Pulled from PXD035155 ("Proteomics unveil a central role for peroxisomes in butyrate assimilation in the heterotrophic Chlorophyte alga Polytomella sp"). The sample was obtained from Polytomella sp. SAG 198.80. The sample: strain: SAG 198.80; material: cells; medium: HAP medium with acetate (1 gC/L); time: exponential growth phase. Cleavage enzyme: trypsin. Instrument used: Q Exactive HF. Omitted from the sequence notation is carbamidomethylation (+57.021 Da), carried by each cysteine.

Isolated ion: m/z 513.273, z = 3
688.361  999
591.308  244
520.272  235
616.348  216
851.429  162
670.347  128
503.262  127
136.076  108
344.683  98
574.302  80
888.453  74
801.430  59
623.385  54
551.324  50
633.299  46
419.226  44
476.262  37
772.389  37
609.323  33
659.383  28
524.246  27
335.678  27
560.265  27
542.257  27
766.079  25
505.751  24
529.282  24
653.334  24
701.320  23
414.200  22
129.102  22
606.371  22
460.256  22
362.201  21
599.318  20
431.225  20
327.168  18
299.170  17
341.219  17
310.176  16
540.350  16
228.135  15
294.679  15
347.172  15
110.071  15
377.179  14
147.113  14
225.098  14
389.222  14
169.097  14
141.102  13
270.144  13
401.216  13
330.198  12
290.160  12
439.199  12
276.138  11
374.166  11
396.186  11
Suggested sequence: M[+15.9949]KLNIAYPATGSQK (firm)
Share of listed intensity explained: 73% | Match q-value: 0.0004 | Neutral mass: 1536.797 Da | Order not shown by the fragments: M1-K2, S12-Q13
Peak annotations:
688.361  999 y7
591.308  244 y6
520.272  235 y5
616.348  216 b5
851.429  162 y8
670.347  128 unassigned
503.262  127 b4
136.076  108 imm Y
344.683  98 y7²⁺
574.302  80 unassigned
888.453  74 unassigned
801.430  59 unassigned
623.385  54 b6-CH4SO
551.324  50 unassigned
633.299  46 unassigned
419.226  44 y4
476.262  37 unassigned
772.389  37 unassigned
609.323  33 unassigned
659.383  28 unassigned
524.246  27 unassigned
335.678  27 b6-NH3²⁺
560.265  27 unassigned
542.257  27 internal PATGSQ
766.079  25 unassigned
505.751  24 unassigned
529.282  24 unassigned
653.334  24 unassigned
701.320  23 unassigned
414.200  22 internal PATGS
129.102  22 y1-H2O
606.371  22 unassigned
460.256  22 unassigned
362.201  21 y3
599.318  20 b5-NH3
431.225  20 unassigned
327.168  18 internal PATG
299.170  17 internal NIA
341.219  17 internal LNI
310.176  16 unassigned
540.350  16 unassigned
228.135  15 internal LN
294.679  15 unassigned
347.172  15 unassigned
110.071  15 unassigned
377.179  14 unassigned
147.113  14 y1
225.098  14 unassigned
389.222  14 b3
169.097  14 internal PA
141.102  13 internal PA-CO
270.144  13 internal PAT
401.216  13 y4-H2O
330.198  12 unassigned
290.160  12 unassigned
439.199  12 unassigned
276.138  11 b2
374.166  11 internal TGSQ
396.186  11 unassigned